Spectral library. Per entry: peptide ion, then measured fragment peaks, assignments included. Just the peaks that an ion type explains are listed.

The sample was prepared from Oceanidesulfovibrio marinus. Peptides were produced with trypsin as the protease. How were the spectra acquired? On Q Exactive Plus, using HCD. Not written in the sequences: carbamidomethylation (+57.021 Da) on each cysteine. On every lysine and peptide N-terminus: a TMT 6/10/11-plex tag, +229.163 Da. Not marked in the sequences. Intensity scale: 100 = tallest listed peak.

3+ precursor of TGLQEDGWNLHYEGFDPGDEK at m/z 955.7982
110.071 43 imm. H
159.091 11 imm. W
230.170 13 tag ion
301.129 6 int WN
331.217 4 b1
376.275 12 y1
501.323 4 b3
505.317 24 y2
629.381 5 b4
740.872 27 b11^2+
758.424 5 b5
761.854 9 y11^2+
774.419 100 y5
822.404 13 b12^2+
873.450 17 b6
886.925 15 b13^2+
889.446 10 y6
915.435 7 b14^2+
930.472 8 b7
949.789 4 p-H2O^3+
950.123 8 p-NH3^3+
988.970 4 b15^2+
996.967 3 y15^2+
1036.515 3 y7
1037.974 5 b16-NH3^2+
1046.484 25 b16^2+
1093.535 13 y8
1116.549 6 b8
1204.568 3 y9-H2O
1222.578 11 y9
1230.595 13 b9
1343.678 20 b10
1385.640 13 y10
Est. probability: 99%